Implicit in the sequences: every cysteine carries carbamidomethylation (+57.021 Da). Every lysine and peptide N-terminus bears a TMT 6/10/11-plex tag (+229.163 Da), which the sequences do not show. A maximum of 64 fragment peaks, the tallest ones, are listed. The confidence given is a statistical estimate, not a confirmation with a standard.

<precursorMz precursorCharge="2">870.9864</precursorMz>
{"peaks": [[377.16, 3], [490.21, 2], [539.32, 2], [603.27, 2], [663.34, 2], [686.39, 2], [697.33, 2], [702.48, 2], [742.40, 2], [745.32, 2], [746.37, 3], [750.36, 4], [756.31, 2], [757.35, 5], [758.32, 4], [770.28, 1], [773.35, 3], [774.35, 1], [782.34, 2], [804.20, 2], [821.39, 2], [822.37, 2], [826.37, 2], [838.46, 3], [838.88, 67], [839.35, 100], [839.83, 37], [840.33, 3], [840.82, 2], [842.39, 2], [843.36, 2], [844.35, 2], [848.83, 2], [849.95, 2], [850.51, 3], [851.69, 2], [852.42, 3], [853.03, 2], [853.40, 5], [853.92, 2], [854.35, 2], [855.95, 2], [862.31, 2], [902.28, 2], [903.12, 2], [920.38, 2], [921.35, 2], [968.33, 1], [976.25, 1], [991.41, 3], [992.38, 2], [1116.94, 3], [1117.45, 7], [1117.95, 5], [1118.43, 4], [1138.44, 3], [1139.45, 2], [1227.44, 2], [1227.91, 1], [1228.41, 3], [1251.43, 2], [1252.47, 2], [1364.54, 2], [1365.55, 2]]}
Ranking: {"M(ox)ILFAFGSALAQAR": 0.90}
PTMs: oxidation on M1; Theoretical neutral mass: 1739.9596 Da; Share of listed intensity explained: 10%; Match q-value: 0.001; Protein match: Large ribosomal subunit protein mL37 (MRPL37, Q9BZE1); Residues: 313-326; Protein's organism: Homo sapiens; Observed mass: 1739.958 Da
Annotation: {"b1": 377.16, "b2": 490.21, "b3": 603.27, "b4": 750.36, "y8-17": 756.31, "y8": 773.35, "y8 13C": 774.35, "b5": 821.39, "b5 13C": 822.37, "y9": 920.38, "y10": 991.41, "y10 13C": 992.38, "y11": 1138.44, "y11 13C": 1139.45}

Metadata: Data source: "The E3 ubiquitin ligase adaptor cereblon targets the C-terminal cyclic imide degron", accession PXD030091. Organisms in this study: Homo sapiens and Bos taurus. Conditions of this sample: strain: MM.1S; material: cells. The sample was digested using trypsin. Fragmentation by CID; spectra measured on Orbitrap Fusion Lumos. Low-resolution MS/MS; allow 0.5 m/z on fragment masses.